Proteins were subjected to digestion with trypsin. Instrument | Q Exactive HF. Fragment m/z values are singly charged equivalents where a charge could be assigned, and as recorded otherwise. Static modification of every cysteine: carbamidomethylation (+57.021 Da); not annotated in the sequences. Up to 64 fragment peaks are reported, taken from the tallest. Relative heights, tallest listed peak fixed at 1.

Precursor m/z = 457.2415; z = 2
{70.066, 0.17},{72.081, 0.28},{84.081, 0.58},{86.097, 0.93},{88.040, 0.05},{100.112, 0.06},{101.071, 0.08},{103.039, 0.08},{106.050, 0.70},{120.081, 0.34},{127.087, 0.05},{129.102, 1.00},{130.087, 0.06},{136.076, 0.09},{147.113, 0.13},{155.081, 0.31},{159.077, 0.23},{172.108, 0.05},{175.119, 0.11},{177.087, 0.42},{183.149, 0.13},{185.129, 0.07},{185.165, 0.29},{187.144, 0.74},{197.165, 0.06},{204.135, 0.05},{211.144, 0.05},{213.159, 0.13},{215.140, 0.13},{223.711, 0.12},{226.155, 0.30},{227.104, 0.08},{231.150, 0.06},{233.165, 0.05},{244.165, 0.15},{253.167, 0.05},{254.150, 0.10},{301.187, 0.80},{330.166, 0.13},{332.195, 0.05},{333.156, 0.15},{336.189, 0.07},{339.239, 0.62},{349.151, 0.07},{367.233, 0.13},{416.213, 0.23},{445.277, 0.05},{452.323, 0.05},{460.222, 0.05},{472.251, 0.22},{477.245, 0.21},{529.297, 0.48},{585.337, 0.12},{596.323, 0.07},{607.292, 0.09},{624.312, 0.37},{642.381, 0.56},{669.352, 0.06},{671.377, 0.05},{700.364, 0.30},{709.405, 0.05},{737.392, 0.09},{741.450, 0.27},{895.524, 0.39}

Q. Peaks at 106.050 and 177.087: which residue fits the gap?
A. Here the gap is 71.037, a match for alanine (A) with its residue mass of 71.037.

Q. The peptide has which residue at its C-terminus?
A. Serine [S].

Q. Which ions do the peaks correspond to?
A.
- 84.081: Imm-K-NH3
- 86.097: Imm-L/I
- 88.040: y1-H2O
- 106.050: y1
- 120.081: Imm-F
- 136.076: Imm-Y
- 159.077: y2-H2O
- 177.087: y2
- 332.195: int. AFI
- 333.156: int. NAF
- 349.151: int. YNA
- 460.222: b4-NH3
- 477.245: b4
- 596.323: a5
- 607.292: b5-NH3
- 624.312: b5
- 709.405: a6
- 737.392: b6

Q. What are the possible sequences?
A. KYNAFIAS
Reliability: 98%

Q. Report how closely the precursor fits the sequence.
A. -2.3 ppm, based on a calculated m/z of 457.2425.